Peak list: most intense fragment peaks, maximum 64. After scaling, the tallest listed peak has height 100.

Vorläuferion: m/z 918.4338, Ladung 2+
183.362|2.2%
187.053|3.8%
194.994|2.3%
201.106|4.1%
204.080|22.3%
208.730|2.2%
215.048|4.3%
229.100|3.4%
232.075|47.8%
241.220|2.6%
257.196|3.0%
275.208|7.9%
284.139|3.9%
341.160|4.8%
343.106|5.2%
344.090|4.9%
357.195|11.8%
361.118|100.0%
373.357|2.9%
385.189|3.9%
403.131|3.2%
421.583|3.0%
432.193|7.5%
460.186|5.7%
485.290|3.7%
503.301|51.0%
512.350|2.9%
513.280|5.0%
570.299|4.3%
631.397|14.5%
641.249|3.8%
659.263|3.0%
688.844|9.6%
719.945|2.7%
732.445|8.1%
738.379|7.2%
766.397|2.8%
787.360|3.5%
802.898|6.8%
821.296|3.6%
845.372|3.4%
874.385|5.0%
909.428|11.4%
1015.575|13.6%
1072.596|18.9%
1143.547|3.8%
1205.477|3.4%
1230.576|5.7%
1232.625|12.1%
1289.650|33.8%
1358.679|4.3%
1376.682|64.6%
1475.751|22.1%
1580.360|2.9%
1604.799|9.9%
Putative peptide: C(cam)AEVSGC(cam)GPWTKPMKK
Est. probability: 0.99
Close rivals: none
Molecular formula: C78H126N22O23S3; Calculated mass: 1834.8528 Da; Intensity explained: 88%; Bonds covered: 11 of 15; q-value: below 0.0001; Source protein: Calnexin-like protein (CTHT_0053590, G0SBH4); Precursor neutral mass: 1834.853 Da
Peak annotations: 201.106 [internal-PM-CO]; 204.080 [a2]; 229.100 [internal-PM]; 232.075 [b2]; 257.196 [y2-H2O]; 275.208 [y2]; 284.139 [internal-PW]; 341.160 [internal-GPW]; 343.106 [b3-H2O]; 357.195 [internal-KPM]; 361.118 [b3]; 385.189 [internal-PWT]; 432.193 [a4]; 460.186 [b4]; 485.290 [y4-H2O]; 503.301 [y4]; 513.280 [internal-PWTK]; 631.397 [y5]; 688.844 [y12++]; 732.445 [y6]; 738.379 [y13++]; 802.898 [y14++]; 821.296 [b8]; 909.428 [precursor-H2O++]; 1015.575 [y8]; 1072.596 [y9]; 1205.477 [b11]; 1232.625 [y10]; 1289.650 [y11]; 1358.679 [y12-H2O]; 1376.682 [y12]; 1475.751 [y13]; 1604.799 [y14]

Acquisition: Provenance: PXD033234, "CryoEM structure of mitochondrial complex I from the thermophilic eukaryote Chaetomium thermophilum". Taxon: Thermochaetoides thermophila. Conditions of this sample: material: purified mitochondrial complex I. Proteolysis: trypsin. Which instrument and fragmentation? Orbitrap Fusion Lumos and HCD.